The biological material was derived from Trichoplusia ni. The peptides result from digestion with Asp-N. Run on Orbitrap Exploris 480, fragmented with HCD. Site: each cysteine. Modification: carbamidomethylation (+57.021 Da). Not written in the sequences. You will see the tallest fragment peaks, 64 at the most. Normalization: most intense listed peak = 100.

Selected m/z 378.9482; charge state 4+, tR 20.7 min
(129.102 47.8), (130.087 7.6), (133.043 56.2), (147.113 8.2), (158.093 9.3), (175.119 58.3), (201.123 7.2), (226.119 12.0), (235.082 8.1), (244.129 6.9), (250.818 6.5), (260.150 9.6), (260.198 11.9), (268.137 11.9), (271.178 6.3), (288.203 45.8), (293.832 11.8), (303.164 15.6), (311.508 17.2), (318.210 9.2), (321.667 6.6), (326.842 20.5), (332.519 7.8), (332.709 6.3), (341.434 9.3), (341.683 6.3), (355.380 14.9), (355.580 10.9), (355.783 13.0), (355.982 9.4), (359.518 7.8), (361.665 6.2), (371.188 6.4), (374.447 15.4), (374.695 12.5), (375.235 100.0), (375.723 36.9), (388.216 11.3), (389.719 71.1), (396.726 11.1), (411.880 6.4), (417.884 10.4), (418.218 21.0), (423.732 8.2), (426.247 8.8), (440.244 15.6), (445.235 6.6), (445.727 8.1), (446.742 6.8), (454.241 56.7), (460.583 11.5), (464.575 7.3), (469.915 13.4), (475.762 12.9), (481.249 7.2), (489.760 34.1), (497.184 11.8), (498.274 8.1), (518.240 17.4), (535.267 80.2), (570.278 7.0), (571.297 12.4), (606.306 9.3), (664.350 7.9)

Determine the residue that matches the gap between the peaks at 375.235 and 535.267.
The distance between the peaks is 160.032, which fits the residue mass of cysteine (C) with carbamidomethylation, 160.031.

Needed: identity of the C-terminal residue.
R = arginine.

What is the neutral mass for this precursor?
That works out to 1511.764 Da: (m/z − 1.00728) × 4.

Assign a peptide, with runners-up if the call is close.
DKQIRHEACSLR
Conf.: 99%

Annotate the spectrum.
C(cam) immonium 133.043 | y1-NH3 158.093 | y1 175.119 | int. SL 201.123 | b2-H2O 226.119 | b2 244.129 | b6(3+) 260.150 | y4(2+) 268.137 | y2-NH3 271.178 | y2 288.203 | b7(3+) 303.164 | b8(3+) 326.842 | precursor-H2O(4+) 374.447 | precursor-NH3(4+) 374.695 | y3 375.235 | b6(2+) 389.719 | b7-H2O(2+) 445.235 | b7-NH3(2+) 445.727 | b7(2+) 454.241 | b8-NH3(2+) 481.249 | b8(2+) 489.760 | y4-NH3 518.240 | y4 535.267 | y9(2+) 571.297 | y5 606.306

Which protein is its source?
ATPase family AAA domain-containing protein 2-like isoform X1 (LOC113497829, A0A7E5VYJ1), residues 1026 to 1037.

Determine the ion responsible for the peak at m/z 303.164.
The peak at m/z 303.164 comes from b7(3+), that is, the first 7 residues (DKQIRHE), charge 3+.

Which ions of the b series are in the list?
b2, b6, b7 and b8.

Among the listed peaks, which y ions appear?
y1, y2, y3, y4, y5 and y9.